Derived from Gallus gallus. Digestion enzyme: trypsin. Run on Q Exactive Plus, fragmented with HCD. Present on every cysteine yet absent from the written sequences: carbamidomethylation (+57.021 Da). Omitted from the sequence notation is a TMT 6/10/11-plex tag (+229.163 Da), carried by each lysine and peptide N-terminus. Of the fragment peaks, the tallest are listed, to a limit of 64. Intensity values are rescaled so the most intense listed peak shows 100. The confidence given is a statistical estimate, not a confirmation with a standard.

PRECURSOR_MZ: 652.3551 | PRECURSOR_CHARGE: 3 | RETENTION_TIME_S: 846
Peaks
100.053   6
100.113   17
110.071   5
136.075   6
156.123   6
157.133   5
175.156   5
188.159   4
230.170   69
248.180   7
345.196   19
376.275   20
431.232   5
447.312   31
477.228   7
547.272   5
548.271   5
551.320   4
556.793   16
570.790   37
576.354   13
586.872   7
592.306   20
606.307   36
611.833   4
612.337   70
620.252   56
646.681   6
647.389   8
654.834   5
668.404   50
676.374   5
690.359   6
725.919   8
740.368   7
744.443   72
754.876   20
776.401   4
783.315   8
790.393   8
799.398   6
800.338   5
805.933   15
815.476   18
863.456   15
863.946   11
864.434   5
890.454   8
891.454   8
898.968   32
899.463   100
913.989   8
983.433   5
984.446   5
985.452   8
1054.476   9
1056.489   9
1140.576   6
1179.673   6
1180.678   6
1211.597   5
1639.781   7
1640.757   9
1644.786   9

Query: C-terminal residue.
Lysine [K].

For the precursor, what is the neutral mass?
1954.043 Da, from (m/z − 1.00728) × 3.

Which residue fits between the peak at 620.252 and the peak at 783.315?
The separation is 163.063, consistent with tyrosine (Y) at residue mass 163.063.

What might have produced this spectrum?
DCDYKAPAEAK
Reliability: almost certain

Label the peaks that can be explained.
376.275 is y1+; 447.312 is y2+; 576.354 is y3+; 647.389 is y4+; 744.443 is y5+; 815.476 is y6+; 586.872 is y7++; 668.404 is y8++; 725.919 is y9++; 805.933 is y10++; 345.196 is b1+; 620.252 is b3+; 783.315 is b4+; 1140.576 is b5+; 570.790 is b5++; 606.307 is b6++; 654.834 is b7++; 690.359 is b8++; 754.876 is b9++; 790.393 is b10++; 477.228 is a2+; 646.681 is prec-NH3+++; 136.075 is Imm-Y; 230.170 is tag ion

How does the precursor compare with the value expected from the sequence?
A theoretical m/z of 652.3552 puts the error at -0.2 ppm.

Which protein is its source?
Kininogen 1 (KNG1, A0A8V0YNC4), residues 93 to 103.